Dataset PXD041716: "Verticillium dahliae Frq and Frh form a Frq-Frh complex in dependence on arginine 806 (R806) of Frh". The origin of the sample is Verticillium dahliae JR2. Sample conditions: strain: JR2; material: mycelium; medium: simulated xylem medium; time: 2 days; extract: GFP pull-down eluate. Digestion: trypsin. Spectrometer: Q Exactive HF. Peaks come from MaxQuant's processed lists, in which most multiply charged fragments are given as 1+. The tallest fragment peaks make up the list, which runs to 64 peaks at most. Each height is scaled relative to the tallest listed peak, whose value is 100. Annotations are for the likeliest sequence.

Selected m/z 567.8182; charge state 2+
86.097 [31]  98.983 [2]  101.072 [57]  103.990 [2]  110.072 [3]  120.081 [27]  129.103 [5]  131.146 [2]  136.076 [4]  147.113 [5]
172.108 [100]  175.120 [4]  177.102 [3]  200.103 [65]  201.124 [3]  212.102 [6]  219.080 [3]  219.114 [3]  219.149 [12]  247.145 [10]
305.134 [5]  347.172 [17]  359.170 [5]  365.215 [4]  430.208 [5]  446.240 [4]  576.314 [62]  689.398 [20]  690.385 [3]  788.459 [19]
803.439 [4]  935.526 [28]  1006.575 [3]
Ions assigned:
y1+: 147.11
y3+: 365.22
y5+: 576.31
y6+: 689.40
y7+: 788.46
y8+: 935.53
y9+: 1006.58
b2+: 200.10
b3+: 347.17
b4+: 446.24
y1-H2O+: 129.10
y2-NH3+: 201.12
a1+: 101.07
a2+: 172.11
int. PN: 212.10
int. AF: 219.11
int. FV-CO: 219.15
int. FV: 247.15
int. PNF: 359.17
int. PNFA: 430.21
imm(L/I): 86.10
imm(F): 120.08
Assignment: [+57.0215]-AAFVLPNFAK
Confidence: 0.85
Molecular formula: C55H83N13O13; Monoisotopic mass: 1133.6233 Da; Share of listed intensity explained: 93%; Bond coverage: 7 of 9; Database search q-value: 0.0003; Species: Verticillium dahliae; Order not fixed by the main ion series: P6-N7, F8-A9